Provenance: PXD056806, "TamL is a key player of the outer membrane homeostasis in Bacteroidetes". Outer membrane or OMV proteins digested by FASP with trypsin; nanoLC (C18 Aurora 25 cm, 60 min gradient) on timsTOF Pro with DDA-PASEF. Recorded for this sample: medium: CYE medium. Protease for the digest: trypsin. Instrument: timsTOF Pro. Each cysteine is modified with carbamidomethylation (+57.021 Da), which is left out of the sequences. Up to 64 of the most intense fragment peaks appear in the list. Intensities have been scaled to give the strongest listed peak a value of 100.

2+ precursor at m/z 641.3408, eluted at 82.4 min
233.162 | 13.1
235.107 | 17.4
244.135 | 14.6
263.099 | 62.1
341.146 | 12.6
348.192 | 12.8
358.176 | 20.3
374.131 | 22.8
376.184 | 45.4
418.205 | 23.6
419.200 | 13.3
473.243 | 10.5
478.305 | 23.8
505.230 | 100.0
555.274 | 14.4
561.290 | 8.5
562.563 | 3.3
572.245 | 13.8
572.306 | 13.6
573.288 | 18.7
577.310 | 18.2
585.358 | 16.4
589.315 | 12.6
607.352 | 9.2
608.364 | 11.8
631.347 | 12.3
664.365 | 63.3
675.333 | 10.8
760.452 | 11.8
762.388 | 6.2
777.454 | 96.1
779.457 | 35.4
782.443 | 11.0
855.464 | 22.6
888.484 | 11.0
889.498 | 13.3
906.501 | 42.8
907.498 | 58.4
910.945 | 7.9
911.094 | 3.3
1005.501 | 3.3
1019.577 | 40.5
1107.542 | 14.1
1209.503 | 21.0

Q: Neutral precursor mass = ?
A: Computed: 1280.667 Da. Method: (m/z − 1.00728) × 2.

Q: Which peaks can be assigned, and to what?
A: 478.305 is y4, 607.352 is y5 +E, 664.365 is y6 +G, 777.454 is y7 +L, 906.501 is y8 +E, 1019.577 is y9 +L, 263.099 is b2 +DF, 376.184 is b3 +L, 505.230 is b4 +E, 675.333 is b6 +LG, 888.484 is y8-H2O, 358.176 is b3-H2O, 235.107 is a2, 348.192 is a3

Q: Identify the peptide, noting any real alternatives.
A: DFLELGELFAK
Confidence in the match: very strong, 99%
Runners-up: none close

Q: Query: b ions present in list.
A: b2, b3, b4 and b6.

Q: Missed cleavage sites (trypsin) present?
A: No site was missed.

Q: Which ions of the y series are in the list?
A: y4, y5, y6, y7, y8 and y9.

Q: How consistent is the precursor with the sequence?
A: A theoretical m/z of 641.3399 puts the error at +1.4 ppm.